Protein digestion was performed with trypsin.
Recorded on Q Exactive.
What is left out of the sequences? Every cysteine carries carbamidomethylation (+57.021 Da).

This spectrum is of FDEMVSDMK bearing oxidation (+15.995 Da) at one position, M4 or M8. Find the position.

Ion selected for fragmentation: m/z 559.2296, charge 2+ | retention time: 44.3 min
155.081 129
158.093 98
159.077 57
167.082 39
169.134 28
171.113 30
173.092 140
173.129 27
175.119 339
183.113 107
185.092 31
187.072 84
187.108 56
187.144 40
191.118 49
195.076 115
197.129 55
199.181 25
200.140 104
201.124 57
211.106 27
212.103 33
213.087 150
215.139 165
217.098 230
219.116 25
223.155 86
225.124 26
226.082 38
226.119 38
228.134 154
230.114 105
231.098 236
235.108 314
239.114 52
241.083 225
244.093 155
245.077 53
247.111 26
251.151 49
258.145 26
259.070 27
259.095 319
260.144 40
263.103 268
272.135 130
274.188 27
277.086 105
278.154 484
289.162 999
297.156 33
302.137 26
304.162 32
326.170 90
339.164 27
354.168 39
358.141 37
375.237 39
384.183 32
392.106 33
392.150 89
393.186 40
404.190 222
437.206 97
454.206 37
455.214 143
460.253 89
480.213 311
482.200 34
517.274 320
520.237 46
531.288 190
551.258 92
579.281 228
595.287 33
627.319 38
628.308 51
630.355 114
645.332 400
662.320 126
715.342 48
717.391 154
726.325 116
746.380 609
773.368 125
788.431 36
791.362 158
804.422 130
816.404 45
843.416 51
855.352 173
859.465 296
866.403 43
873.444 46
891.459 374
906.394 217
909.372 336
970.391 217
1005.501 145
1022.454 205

The answer is M4, corresponding to FDEM[Oxidation]VSDMK. There is a fit between y_2 at 278.154, y_4 at 480.213 and y_5 at 579.281 and M4, and none between y_2 at 278.154, y_4 at 480.213 and y_5 at 579.281 and M8.

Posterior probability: 0.99
Ion assignments: y_2 = 278.154; y_3 = 393.186; y_4 = 480.213; y_5 = 579.281; y_6 = 726.325; y_7 = 855.352; y_8 = 970.391; b_2 = 263.103; b_3 = 392.150; y_2-H2O = 260.144; y_6-CH4SO = 662.320; y_7-CH4SO = 791.362; y_8-CH4SO = 906.394; a_2 = 235.108